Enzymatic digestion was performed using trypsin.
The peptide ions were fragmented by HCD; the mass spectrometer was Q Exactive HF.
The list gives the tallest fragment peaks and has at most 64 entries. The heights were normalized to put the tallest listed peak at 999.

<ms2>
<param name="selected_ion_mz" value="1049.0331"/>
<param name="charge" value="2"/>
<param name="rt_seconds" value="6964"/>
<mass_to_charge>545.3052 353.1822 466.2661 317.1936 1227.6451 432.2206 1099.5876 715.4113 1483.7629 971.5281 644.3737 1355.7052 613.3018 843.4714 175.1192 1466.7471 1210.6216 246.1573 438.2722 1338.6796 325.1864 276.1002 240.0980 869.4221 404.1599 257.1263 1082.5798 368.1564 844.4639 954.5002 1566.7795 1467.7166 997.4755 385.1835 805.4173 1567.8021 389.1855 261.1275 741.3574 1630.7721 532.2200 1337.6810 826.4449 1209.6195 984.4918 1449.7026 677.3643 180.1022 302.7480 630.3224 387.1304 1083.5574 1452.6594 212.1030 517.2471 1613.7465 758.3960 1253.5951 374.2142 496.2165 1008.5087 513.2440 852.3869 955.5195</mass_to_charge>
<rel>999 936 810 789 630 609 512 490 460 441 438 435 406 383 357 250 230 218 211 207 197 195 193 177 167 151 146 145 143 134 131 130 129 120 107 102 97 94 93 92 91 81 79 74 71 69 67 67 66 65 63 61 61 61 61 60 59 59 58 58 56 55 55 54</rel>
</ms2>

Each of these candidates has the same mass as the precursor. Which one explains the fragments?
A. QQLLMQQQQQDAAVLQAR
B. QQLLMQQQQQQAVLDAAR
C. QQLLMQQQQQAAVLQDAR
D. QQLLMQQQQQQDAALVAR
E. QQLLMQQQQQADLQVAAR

B, which is QQLLMQQQQQQAVLDAAR.

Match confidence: 90%
Ions assigned:
175.1192  y1
240.0980  b2-NH3
246.1573  y2
257.1263  b2
317.1936  y3
353.1822  b3-NH3
385.1835  internal QQQ
432.2206  y4
466.2661  b4-NH3
513.2440  internal QQQQ
545.3052  y5
644.3737  y6
715.4113  y7
826.4449  y8-NH3
843.4714  y8
954.5002  y9-NH3
971.5281  y9
1099.5876  y10
1210.6216  y11-NH3
1227.6451  y11
1338.6796  y12-NH3
1355.7052  y12
1466.7471  y13-NH3
1483.7629  y13